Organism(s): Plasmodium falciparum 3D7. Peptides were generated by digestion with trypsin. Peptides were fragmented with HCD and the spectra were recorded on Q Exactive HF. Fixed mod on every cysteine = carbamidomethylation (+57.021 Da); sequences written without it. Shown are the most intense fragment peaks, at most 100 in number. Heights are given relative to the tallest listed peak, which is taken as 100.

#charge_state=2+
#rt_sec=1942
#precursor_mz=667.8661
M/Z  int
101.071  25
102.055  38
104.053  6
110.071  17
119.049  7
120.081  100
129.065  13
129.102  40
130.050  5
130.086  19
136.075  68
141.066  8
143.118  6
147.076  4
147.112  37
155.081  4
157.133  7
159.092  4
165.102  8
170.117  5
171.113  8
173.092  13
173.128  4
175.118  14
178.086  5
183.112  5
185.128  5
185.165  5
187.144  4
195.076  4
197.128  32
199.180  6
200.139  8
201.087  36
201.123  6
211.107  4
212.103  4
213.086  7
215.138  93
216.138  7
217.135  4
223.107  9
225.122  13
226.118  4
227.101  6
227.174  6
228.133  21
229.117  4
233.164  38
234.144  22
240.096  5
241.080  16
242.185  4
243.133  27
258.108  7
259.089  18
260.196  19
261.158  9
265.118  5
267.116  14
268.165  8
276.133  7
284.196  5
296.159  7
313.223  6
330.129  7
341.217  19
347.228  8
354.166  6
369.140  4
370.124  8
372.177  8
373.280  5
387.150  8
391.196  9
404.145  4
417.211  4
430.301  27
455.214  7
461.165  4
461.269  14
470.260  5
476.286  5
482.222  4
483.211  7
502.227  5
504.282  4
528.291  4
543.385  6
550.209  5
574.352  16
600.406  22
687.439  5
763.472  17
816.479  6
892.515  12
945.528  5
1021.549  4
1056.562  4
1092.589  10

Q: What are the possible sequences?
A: ELAEEYGIGLIK (prob. 0.99)

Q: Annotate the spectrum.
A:
a1	102.055
y1-H2O	129.102
y1-NH3	130.086
imm. Y	136.075
y1	147.112
a2	215.138
b2-H2O	225.122
internal GIG	228.133
y2-H2O	242.185
b2	243.133
y2	260.196
internal IGL	284.196
b3-H2O	296.159
internal AEE	330.129
internal GIGL	341.217
y3	373.280
internal YGIG	391.196
y4	430.301
y5	543.385
y6	600.406
y7	763.472
y8	892.515
y9	1021.549
y10	1092.589

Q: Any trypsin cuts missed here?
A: No.